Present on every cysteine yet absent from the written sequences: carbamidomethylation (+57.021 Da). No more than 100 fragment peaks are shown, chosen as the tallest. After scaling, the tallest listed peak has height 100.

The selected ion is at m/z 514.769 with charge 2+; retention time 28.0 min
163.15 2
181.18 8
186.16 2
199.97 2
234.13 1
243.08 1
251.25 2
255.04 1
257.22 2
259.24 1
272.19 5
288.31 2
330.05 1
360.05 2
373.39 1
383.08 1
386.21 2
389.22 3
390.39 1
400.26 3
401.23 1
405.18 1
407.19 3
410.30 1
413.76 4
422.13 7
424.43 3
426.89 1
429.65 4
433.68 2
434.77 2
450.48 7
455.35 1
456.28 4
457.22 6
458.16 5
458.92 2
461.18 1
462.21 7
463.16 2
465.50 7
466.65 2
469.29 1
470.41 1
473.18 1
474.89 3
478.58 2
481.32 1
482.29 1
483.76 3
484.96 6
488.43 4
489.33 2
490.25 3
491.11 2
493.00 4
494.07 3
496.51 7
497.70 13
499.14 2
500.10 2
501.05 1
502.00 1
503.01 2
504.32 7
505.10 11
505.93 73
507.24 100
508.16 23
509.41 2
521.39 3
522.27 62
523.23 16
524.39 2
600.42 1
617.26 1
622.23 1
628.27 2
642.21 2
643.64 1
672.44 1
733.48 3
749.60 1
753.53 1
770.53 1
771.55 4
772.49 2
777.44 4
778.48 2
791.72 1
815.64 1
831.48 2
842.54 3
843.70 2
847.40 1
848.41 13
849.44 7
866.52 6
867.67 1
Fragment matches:
507.24 → y4
505.93 → precursor-H2O 2+
522.27 → b4
508.16 → y4 isotope
523.23 → b4 isotope
848.41 → b7
181.18 → y1
504.32 → b4-H2O
407.19 → b3
490.25 → y4-NH3
389.22 → b3-H2O
733.48 → b6
163.15 → y1-H2O
Peptide call: R[Label:13C(6)]PFDPNDR[Label:13C(6)] (99%)
Explained intensity: 58%
Bond coverage: 4 of 7
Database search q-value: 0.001
Protein: Serine/arginine-rich splicing factor 7 (SRSF7, Q16629)
Measured neutral mass: 1027.523 Da
Order taken from the database: R1-F3, P5-N6

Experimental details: Species of origin: Homo sapiens. Experimental condition: strain: SiHa; material: cell lysate streptavidin pull-down eluate; time: 24 h after transfection; extract: streptavidin affinity purification; silac mix: SBP-IFITM1 pull-down vs SBP-empty vector pull-down. The enzyme used for digestion was trypsin. Precursors were fragmented using CID; instrument: LTQ Orbitrap Elite. MS2 resolution: low (0.5 m/z tolerance).